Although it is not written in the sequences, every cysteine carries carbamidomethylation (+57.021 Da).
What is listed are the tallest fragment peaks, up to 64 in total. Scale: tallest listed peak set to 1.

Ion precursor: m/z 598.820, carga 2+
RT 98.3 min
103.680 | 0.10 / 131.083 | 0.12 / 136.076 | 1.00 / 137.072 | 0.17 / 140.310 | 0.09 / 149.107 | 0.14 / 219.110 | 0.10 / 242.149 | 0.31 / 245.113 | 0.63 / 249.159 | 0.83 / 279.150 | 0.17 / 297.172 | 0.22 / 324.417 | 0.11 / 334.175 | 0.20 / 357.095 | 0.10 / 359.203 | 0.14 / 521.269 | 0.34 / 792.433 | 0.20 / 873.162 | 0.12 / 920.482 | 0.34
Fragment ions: [(521.269, "y4"), (792.433, "y7"), (920.482, "y9"), (334.175, "b3"), (249.159, "a2"), (242.149, "internal-IGA"), (136.076, "Y immonium")]
Interpretation: YIGAIGTPYNK (confidence 0.90)
Mods: none; Monoisotopic mass: 1195.6237 Da; Bond coverage: 4 of 10; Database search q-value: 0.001; Protein: SOUL heme-binding protein (LOC112277005, A9RNA0); Protein's organism: Physcomitrium patens; Order not shown by the fragments: Y1-I2, I5-T7, P8-K11

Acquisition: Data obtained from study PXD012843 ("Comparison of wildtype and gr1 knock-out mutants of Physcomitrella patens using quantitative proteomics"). Sample origin: Physcomitrium patens. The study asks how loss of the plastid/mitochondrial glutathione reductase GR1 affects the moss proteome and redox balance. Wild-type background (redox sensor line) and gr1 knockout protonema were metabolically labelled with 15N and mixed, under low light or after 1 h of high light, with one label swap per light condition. 15N metabolic labelling of protonema, mill homogenisation, SDS extraction, FASP tryptic digestion; nanoLC C18 50 cm gradient on Q Exactive Plus, positive mode, top-12 HCD data-dependent acquisition. The proteins underwent trypsin digestion. The technique used to fragment the peptides was HCD.